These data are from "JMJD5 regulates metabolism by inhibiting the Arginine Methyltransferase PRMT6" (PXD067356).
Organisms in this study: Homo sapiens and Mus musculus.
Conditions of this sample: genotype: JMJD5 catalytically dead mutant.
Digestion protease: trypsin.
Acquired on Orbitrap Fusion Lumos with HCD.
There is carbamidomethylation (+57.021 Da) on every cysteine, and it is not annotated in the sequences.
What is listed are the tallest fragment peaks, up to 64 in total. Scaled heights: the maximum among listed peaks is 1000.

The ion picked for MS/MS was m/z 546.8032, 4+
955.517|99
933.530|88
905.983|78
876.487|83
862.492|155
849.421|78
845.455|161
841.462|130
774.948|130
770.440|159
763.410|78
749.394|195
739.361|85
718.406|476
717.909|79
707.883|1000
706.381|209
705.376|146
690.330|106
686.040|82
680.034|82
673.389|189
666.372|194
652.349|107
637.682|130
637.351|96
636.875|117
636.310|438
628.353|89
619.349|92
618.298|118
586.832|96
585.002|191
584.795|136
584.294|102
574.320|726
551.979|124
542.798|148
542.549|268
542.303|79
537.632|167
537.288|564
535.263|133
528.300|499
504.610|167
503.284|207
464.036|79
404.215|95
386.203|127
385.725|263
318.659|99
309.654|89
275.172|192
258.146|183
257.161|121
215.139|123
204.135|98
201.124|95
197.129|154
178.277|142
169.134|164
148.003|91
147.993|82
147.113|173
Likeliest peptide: SRYQTLYARFKPVAVEQK (prob. 99%)
Modified residues: none
Formula: C100H158N28O27
Calculated mass: 2183.1851 Da
Precursor error: -0.7 ppm
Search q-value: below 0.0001
Protein match: Spindle and kinetochore-associated protein 2 (SKA2, Q8WVK7)
Measured neutral mass: 2183.184 Da
Order not shown by the fragments: S1-Q4, A8-K11
Peak annotations: 147.113 is y1 +K, 275.172 is y2 +Q, 404.215 is y3 +E, 503.284 is y4 +V, 574.320 is y5 +A, 673.389 is y6 +V, 770.440 is y7 +P, 385.725 is y7 2+, 636.875 is y11 2+, 718.406 is y12 2+ +Y, 774.948 is y13 2+ +L, 535.263 is b4, 636.310 is b5 +T, 318.659 is b5 2+, 749.394 is b6 +L, 707.883 is b11 2+, 504.610 is b12 3+ +P, 537.632 is b13 3+ +V, 841.462 is b14 2+ +A, 955.517 is b16 2+ +VE, 637.351 is b16 3+, 680.034 is b17 3+ +Q, 257.161 is y2-H2O, 258.146 is y2-NH3, 386.203 is y3-H2O, 618.298 is b5-H2O, 309.654 is b5-H2O 2+, 542.303 is precursor-H2O 4+, 542.549 is precursor-NH3 4+, 169.134 is internal PV-CO, 197.129 is internal PV, 215.139 is internal TL, 542.798 is precursor-NH3 4+ 13C, 637.682 is b16 3+ 13C